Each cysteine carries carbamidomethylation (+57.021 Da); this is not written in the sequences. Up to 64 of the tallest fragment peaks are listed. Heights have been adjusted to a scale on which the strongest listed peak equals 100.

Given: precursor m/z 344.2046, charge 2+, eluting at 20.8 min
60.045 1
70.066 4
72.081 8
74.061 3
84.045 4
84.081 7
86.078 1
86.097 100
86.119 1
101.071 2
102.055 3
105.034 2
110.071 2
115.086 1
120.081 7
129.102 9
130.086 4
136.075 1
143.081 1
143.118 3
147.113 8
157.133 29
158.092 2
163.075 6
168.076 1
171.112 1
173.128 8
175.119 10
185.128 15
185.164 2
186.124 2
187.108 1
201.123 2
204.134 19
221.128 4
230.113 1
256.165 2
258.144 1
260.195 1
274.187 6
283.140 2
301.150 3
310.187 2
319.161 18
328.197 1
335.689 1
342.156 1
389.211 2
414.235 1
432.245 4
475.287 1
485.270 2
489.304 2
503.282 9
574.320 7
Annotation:
72.08: imm(V)
84.05: imm(E-H2O)
84.08: imm(K-NH3)
86.10: imm(L/I)
102.06: imm(E)
129.10: y1-H2O
130.09: y1-NH3
143.12: int. AV-CO
147.11: y1
157.13: a2
171.11: int. AV
185.13: b2
186.12: y2-H2O
187.11: y2-NH3
204.13: y2
256.17: b3
335.69: p-NH3++
414.24: y4-H2O
432.25: y4
485.27: y5-H2O
503.28: y5
Proposed peptide: ALAVEGK - tentative

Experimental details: Biological source: Mus musculus. Recorded for this sample: material: retina; genotype: wild type; health: healthy; time: postnatal day 38; setting: dark rearing to postnatal day 28, then cyclic light rearing for 9 days; sex: female. Digested with trypsin. Mass spectrometer: Q Exactive. Fragmentation method: HCD.